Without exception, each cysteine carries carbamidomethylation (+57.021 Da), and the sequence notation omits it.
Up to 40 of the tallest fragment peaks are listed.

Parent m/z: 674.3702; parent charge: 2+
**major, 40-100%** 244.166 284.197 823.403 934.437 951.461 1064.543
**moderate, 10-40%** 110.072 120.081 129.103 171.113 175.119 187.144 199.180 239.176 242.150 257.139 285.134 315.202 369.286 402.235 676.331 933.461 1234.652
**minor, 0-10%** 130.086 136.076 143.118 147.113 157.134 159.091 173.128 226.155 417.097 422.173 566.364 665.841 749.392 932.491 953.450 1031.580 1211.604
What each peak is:
| m/z | ion |
|---|---|
| 120.081 | Imm-F |
| 129.103 | y(1)-H2O |
| 130.086 | y(1)-NH3 |
| 143.118 | a(2) |
| 147.113 | y(1) |
| 171.113 | b(2) |
| 226.155 | y(2)-H2O |
| 244.166 | y(2) |
| 284.197 | b(3) |
| 315.202 | y(3) |
| 402.235 | y(4) |
| 934.437 | y(8)-NH3 |
| 951.461 | y(8) |
| 1064.543 | y(9) |
| 1234.652 | y(11) |
Shortlist:
  IGLIQ(+0.98)FCLSAPK | 99%
Calculated mass: 1346.7268 Da | Precursor error: -0.7 ppm | Bond coverage: 8 of 11 | Precursor neutral mass: 1346.726 Da

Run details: The sample derives from Homo sapiens. The proteins had been digested by trypsin. Fragmentation | HCD.